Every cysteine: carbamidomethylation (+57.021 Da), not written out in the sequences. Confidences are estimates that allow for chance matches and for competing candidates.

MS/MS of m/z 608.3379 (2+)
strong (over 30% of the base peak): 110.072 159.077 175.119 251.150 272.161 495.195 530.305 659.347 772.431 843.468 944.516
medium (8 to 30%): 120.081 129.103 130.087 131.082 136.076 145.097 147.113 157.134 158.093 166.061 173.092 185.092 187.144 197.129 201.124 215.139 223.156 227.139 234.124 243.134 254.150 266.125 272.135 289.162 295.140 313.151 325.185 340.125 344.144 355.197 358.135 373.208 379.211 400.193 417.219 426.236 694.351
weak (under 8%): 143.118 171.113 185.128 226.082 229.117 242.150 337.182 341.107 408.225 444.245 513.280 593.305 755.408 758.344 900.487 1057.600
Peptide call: TGLTALELQNR - almost certain
Theoretical neutral mass: 1214.6619 Da
Error: -0.5 ppm
Explained intensity: 62%
Bonds covered: 9 of 10
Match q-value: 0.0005
Observed mass: 1214.661 Da
Residues the ladder does not order: T1-G2
Annotated peaks:
175.119	y1
289.162	y2
417.219	y3
530.305	y4
659.347	y5
772.431	y6
843.468	y7
944.516	y8
1057.600	y9
159.077	b2
272.161	b3
373.208	b4
444.245	b5
158.093	y1-NH3
272.135	y2-NH3
400.193	y3-NH3
513.280	y4-NH3
755.408	y6-NH3
254.150	b3-H2O
355.197	b4-H2O
426.236	b5-H2O
131.082	a2
143.118	internal GL-CO
145.097	internal TA-CO
157.134	internal AL-CO
171.113	internal GL
173.092	internal TA
185.128	internal AL
187.144	internal LT-CO
197.129	internal LT-H2O
215.139	internal LT
242.150	internal LQ
243.134	internal LE

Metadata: The study covers Spodoptera frugiperda and Trichoplusia ni. Sample conditions: strain: Sf21; material: cells; extract: tryptic peptides, high pH reversed-phase prefractionated; method: MaxQuant Andromeda peak list, HCD FTMS. For digestion, trypsin was used. Fragment m/z values are singly charged equivalents where a charge could be assigned, and as recorded otherwise.